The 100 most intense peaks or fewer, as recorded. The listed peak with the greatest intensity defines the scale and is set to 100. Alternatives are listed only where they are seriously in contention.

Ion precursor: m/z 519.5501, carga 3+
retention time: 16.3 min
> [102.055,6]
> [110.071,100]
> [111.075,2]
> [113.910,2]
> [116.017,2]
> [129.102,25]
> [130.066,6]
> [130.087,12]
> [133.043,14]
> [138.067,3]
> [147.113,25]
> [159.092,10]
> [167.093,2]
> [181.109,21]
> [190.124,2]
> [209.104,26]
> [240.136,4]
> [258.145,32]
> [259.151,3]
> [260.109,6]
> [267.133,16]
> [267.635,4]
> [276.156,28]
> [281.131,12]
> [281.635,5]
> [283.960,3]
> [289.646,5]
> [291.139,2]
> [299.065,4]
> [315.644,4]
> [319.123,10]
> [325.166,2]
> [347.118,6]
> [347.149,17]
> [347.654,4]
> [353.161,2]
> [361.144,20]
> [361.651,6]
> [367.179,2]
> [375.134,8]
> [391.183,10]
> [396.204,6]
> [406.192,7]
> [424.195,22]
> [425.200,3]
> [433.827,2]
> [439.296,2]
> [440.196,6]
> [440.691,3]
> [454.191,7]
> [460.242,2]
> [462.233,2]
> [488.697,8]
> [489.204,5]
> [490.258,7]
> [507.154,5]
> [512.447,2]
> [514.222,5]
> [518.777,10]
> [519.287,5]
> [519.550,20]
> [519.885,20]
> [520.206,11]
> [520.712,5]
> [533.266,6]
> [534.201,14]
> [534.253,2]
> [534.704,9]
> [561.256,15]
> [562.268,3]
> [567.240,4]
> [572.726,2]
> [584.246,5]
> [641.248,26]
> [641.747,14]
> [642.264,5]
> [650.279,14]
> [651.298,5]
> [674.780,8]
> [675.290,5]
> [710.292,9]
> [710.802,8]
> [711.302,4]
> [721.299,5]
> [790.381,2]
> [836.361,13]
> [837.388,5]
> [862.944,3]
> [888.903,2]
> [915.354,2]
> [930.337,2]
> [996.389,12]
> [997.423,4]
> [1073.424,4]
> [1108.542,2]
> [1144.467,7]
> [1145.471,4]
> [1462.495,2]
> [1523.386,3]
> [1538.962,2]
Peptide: HAGTGHC(+57.02)WC(+57.02)VDEK, probability 0.99
Modifications: carbamidomethylation on C7 and carbamidomethylation on C9
Formula: C64H93N21O21S2
Protein: Thyroglobulin (TG, P01266)
Organism: Homo sapiens
Annotation: 102.06 = imm(E), 110.07 = imm(H), 111.08 = imm(H) M+1, 129.10 = y1-H2O, 130.07 = y2-NH3++, 130.09 = y1-NH3, 133.04 = imm(C(cam)), 147.11 = y1, 159.09 = imm(W), 181.11 = a2, 209.10 = b2, 258.15 = y2-H2O, 260.11 = internal C(+57.02)V, 276.16 = y2, 281.13 = b6++, 281.64 = b6++ M+1, 319.12 = internal C(+57.02)W-CO, 347.12 = internal C(+57.02)W, 361.14 = b7++, 367.18 = b4, 375.13 = internal C(+57.02)VD, 391.18 = y3, 406.19 = b5-H2O, 424.20 = b5, 425.20 = b5 M+1, 454.19 = b8++, 490.26 = y4, 519.55 = precursor+++, 519.89 = precursor+++ M+1, 534.20 = b9++, 534.70 = b9++ M+1, 561.26 = b6, 567.24 = y8++, 641.25 = b11++, 641.75 = b11++ M+1, 650.28 = y5, 674.78 = y11++, 710.29 = y12++, 836.36 = y6, 996.39 = y7

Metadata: Species sampled: Homo sapiens. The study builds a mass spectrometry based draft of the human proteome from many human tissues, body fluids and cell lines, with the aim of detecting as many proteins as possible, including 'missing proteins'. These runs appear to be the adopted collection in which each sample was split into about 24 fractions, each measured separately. The peptide ions were fragmented by HCD.